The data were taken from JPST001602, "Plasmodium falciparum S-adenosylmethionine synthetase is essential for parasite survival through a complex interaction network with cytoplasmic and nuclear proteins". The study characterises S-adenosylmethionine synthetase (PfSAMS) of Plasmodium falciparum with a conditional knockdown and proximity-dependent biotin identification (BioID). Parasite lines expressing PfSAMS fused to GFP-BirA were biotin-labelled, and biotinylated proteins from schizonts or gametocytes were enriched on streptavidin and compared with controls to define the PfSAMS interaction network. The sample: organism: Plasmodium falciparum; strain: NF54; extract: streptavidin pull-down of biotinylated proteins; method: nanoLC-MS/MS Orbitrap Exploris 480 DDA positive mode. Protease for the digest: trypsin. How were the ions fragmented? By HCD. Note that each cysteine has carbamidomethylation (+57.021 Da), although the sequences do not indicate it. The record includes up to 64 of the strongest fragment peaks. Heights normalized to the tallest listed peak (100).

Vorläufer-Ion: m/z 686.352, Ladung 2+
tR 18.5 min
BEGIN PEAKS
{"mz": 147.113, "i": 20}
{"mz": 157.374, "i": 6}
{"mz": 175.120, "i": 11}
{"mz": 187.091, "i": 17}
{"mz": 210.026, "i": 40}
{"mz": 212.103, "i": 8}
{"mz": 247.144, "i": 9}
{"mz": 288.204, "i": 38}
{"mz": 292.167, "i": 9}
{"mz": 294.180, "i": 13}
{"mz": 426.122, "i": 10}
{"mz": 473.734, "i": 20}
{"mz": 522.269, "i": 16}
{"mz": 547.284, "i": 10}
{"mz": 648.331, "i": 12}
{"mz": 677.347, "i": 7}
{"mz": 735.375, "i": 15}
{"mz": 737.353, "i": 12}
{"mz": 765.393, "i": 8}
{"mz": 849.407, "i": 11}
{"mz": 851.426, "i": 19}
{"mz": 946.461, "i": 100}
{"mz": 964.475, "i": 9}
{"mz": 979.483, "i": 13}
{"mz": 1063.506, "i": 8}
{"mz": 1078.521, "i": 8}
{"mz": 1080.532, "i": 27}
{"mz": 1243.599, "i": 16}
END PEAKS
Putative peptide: KYTQSEINNFK - very strong, 99%
PTMs: none | Elemental formula: C61H94N16O20 | Neutral mass: 1370.689 Da | Order not shown by the fragments: S5-E6
Fragment annotation: y1 at 147.11, b2 at 292.17, y2 at 294.18, b8-H2O(2+) at 473.73, y4 at 522.27, precursor-H2O(2+) at 677.35, b6 at 737.35, y7 at 851.43, b8-H2O at 946.46, b8 at 964.48, y8 at 979.48, y9-NH3 at 1063.51, b9 at 1078.52, y9 at 1080.53, y10 at 1243.60